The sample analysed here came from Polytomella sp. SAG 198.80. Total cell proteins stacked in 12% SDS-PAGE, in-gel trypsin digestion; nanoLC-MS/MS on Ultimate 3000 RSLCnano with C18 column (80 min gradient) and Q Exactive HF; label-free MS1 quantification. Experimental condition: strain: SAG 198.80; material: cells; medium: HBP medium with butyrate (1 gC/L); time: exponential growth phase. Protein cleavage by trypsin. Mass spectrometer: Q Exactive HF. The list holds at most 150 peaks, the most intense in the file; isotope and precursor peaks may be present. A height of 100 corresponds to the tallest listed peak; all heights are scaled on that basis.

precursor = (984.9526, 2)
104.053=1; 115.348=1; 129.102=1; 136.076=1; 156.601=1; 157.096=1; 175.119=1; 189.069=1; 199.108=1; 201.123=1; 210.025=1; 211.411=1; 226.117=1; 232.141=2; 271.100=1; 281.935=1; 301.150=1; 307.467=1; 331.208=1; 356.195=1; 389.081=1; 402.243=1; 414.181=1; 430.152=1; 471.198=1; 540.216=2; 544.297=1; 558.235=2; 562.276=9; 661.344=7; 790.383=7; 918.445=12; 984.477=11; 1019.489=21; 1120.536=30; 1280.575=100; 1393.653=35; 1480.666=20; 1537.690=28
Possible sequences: {"VGMGSGSIC[+57.0215]TTQEVC[+57.0215]AVGR": "99%"}
Theoretical neutral mass: 1967.8863 Da
Backbone bonds with an ion: 15 of 18
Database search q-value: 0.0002
Measured neutral mass: 1967.891 Da
Order not shown by the fragments: V1-G2, M3-S5
Fragment matches:
1280.58 → y11
1393.65 → y12
1120.54 → y10
1537.69 → y14
1019.49 → y9
1480.67 → y13
918.45 → y8
562.28 → y5
661.34 → y6
790.38 → y7
558.24 → b7-H2O
232.14 → y2
402.24 → y4
331.21 → y3
414.18 → b5-H2O
471.20 → b6-H2O
175.12 → y1
189.07 → int(GM)
104.05 → immonium M
157.10 → b2
201.12 → int(SI)
129.10 → a2